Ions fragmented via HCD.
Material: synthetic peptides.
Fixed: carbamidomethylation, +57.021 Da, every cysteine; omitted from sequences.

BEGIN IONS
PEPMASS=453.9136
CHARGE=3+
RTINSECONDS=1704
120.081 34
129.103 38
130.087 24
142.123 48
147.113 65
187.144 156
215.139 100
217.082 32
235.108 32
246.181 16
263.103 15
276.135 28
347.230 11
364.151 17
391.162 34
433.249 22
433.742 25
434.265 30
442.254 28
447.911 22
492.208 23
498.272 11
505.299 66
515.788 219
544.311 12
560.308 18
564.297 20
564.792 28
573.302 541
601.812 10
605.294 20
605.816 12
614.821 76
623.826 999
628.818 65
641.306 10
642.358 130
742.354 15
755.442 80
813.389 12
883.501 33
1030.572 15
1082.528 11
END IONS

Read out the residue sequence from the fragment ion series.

With m/z 453.9136 and charge 3+, the precursor has a neutral mass of 1358.719 Da.

From the C-terminus, the y series, with water plus one proton (19.018) as its origin:
y1 147.113: +128.095 = K
y2 246.181: +99.068 = V
y3 347.230: +101.049 = T
y4 434.265: +87.035 = S
y5 505.299: +71.034 = A
y6 642.358: +137.059 = H
y7 755.442: +113.084 = L/I
y8 883.501: +128.059 = Q
y9 1030.572: +147.071 = F
Going from the last y ion to the whole peptide (MH+): 329.15 = residues left unassigned

Stepping through the b ions from the N-terminus, beginning from a proton (1.007):
b2 215.139: +214.132 = perhaps L/I + T (order unknown)
b 605.294: +390.155 = residues left unassigned

b 215.139 plus y 1030.572 differs from the neutral mass plus two protons by 115.02 = D

Reading, N- to C-terminus: <gap 214.132>DFQLHASTVK (unresolved stretches are given as masses). L stands for leucine or isoleucine, which have the same mass.

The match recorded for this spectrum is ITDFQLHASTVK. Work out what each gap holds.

214.132 = IT (calculated 214.132)
Peptide mass: 1358.719 Da (calculated).

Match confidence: 0.99
Annotation: 147.113 is y1, 246.181 is y2, 347.230 is y3, 434.265 is y4, 505.299 is y5, 642.358 is y6, 755.442 is y7, 883.501 is y8, 442.254 is y8^2, 1030.572 is y9, 515.788 is y9^2, 573.302 is y10^2, 623.826 is y11^2, 215.139 is b2, 605.294 is b5, 129.103 is y1-H2O, 130.087 is y1-NH3, 433.249 is y8-H2O^2, 433.742 is y8-NH3^2, 564.297 is y10-H2O^2, 564.792 is y10-NH3^2, 614.821 is y11-H2O^2, 187.144 is a2, 447.911 is precursor-H2O^3, 217.082 is int(TD), 235.108 is int(DF-CO), 263.103 is int(DF), 276.135 is int(FQ), 364.151 is int(TDF), 391.162 is int(DFQ), 492.208 is int(TDFQ), 120.081 is imm. F